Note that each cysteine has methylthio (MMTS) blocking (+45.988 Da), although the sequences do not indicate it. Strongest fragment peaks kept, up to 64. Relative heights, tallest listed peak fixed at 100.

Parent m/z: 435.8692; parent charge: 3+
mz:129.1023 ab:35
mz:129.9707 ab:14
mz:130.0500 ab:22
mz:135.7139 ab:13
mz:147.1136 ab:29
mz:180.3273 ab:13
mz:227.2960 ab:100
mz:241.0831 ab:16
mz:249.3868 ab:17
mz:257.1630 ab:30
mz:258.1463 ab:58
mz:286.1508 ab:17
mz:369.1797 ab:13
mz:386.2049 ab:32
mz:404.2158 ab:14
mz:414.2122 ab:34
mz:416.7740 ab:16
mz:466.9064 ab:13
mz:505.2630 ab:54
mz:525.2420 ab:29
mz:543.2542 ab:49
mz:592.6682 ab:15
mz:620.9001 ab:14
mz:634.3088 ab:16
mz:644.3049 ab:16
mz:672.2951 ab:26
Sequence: EREQEETEQK (confidence 99%)
Modified residues: none
Formula: C51H84N16O24
Bonds covered: 6 of 9
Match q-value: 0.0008
Measured neutral mass: 1304.586 Da
Assignments:
- y1 +K, 147.1136
- y3 +EQ, 404.2158
- y4 +T, 505.2630
- y5 +E, 634.3088
- b2 +ER, 286.1508
- b4 +EQ, 543.2542
- b5 +E, 672.2951
- y1-H2O, 129.1023
- y2-H2O, 257.1630
- y2-NH3, 258.1463
- y3-H2O, 386.2049
- b4-H2O, 525.2420
- a5, 644.3049
- internal REQ, 414.2122

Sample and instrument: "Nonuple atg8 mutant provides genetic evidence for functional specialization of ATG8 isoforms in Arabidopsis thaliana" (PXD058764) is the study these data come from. organism=Arabidopsis thaliana. The protease used was trypsin. Which instrument and fragmentation? Orbitrap Exploris 480 and HCD.